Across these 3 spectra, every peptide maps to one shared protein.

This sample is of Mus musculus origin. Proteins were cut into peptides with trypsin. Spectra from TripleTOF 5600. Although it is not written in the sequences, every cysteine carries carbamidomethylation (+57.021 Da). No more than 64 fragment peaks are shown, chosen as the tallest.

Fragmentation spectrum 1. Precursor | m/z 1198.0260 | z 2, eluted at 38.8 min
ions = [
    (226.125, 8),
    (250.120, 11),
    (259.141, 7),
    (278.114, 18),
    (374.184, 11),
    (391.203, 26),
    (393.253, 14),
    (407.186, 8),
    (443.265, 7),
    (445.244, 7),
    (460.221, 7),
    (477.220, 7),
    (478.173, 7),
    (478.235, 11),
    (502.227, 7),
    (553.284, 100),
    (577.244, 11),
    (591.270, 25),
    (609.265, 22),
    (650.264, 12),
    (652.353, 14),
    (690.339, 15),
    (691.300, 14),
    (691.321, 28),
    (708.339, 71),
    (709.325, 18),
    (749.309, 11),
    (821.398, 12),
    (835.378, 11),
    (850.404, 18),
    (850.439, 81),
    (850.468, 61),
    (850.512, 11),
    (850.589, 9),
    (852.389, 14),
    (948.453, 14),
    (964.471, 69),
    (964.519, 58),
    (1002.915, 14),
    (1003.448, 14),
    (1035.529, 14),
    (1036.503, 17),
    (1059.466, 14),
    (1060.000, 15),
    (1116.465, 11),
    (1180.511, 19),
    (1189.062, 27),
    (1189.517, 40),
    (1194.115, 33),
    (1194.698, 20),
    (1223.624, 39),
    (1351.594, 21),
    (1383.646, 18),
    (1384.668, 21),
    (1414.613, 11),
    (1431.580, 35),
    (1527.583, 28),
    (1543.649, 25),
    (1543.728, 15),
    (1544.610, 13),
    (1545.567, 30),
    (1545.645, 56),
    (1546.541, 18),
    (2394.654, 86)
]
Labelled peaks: 393.25 = y3, 553.28 = y4, 652.35 = y5, 850.44 = y7, 1035.53 = y9, 1223.62 = y11, 1383.65 = y12, 1543.65 = y13, 1059.47 = y19(2+), 278.11 = b2, 391.20 = b3, 478.24 = b4, 609.27 = b5, 708.34 = b6, 852.39 = b8, 1431.58 = b13, 460.22 = b4-H2O, 591.27 = b5-H2O, 690.34 = b6-H2O, 691.32 = b6-NH3, 835.38 = b8-NH3, 1527.58 = b14-H2O, 250.12 = a2, 1189.52 = p-NH3(2+)
Interpretation: NYLSMVGSCCTSANPTVCFVK (99%)

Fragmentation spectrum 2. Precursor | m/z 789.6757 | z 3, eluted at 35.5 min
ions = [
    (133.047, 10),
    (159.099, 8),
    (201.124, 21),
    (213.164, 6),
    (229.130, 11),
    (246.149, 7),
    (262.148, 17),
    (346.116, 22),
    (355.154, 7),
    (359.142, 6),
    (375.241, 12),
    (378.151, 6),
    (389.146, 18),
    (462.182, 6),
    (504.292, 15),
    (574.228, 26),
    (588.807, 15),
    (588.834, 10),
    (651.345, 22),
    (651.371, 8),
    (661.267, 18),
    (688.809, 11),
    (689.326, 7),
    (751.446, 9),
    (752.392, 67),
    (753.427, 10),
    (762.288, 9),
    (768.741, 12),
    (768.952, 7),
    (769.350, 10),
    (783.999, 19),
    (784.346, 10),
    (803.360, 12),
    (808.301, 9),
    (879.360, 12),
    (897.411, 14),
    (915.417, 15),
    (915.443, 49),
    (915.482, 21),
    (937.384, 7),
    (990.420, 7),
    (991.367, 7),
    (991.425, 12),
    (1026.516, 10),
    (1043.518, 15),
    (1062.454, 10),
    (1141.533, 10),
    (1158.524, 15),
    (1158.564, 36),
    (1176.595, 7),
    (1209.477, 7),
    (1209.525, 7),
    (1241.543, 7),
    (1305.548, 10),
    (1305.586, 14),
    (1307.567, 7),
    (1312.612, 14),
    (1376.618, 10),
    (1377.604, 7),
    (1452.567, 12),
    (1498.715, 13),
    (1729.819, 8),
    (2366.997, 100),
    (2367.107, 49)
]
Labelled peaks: 262.15 = y2, 375.24 = y3, 651.35 = y5, 752.39 = y6, 915.44 = y7, 1043.52 = y8, 1158.52 = y9, 1305.59 = y10, 1376.62 = y11, 688.81 = y11(2+), 803.36 = y13(2+), 897.41 = y15(2+), 389.15 = b3, 574.23 = b5, 661.27 = b6, 991.43 = b9, 1062.45 = b10, 1209.48 = b11, 1452.57 = b13, 1141.53 = y9-NH3, 1312.61 = y11-CH4SO, 201.12 = a2, 784.00 = p-NH3(3+), 346.12 = internal CGQ
Interpretation: DLCGQSTTQAM(+15.99)DQYTFELSR (99%)

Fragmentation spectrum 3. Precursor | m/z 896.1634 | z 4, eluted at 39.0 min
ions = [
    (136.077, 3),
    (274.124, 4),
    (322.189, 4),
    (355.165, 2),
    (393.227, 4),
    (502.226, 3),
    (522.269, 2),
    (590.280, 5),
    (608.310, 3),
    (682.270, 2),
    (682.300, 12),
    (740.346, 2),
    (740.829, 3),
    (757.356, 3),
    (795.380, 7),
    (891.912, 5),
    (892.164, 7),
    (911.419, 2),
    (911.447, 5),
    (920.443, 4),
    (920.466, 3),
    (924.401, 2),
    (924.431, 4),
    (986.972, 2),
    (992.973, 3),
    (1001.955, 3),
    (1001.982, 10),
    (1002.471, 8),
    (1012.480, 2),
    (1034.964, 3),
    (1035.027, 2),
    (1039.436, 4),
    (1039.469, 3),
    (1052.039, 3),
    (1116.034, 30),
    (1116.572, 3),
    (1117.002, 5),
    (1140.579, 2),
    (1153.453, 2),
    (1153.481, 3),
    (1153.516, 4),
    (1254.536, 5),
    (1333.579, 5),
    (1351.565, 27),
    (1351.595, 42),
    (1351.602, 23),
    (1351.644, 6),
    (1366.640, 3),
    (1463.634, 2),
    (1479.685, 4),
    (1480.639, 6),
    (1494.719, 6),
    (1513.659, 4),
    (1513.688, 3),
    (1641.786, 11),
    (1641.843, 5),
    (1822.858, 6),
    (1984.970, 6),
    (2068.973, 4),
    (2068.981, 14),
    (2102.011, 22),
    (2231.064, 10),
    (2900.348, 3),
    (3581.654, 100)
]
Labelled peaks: 322.19 = y2, 393.23 = y3, 522.27 = y4, 682.30 = y5, 795.38 = y6, 924.43 = y7, 1039.44 = y8, 1153.48 = y9, 1254.54 = y10, 1351.60 = y11, 1480.64 = y12, 740.83 = y12(2+), 1140.58 = b10, 1494.72 = b13, 1641.79 = b14, 920.44 = b16(2+), 1001.98 = b17(2+), 2102.01 = b18, 2231.06 = b19, 1116.03 = b19(2+), 2900.35 = b25, 1333.58 = y11-H2O, 1463.63 = y12-NH3, 1822.86 = b16-NH3, 911.45 = b16-H2O(2+), 1984.97 = b17-H2O, 992.97 = b17-H2O(2+), 891.91 = p-NH3(4+), 3581.65 = p, 274.12 = internal LC, 502.23 = internal PQEF, 590.28 = internal PTYVE, 136.08 = immonium Y, 892.16 = p-NH3(4+) iso1
Interpretation: KLCMAALSHQPQEFPTYVEPTNDEICEAFR (99%)

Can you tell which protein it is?
Vitamin D-binding protein (Gc, P21614).

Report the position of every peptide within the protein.
KLCMAALSHQPQEFPTYVEPTNDEICEAFR (120-149), NYLSMVGSCCTSANPTVCFVK (181-201), DLCGQSTTQAMDQYTFELSR (333-352).

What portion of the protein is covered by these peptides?
That is 71 of 476 residues, so 15%.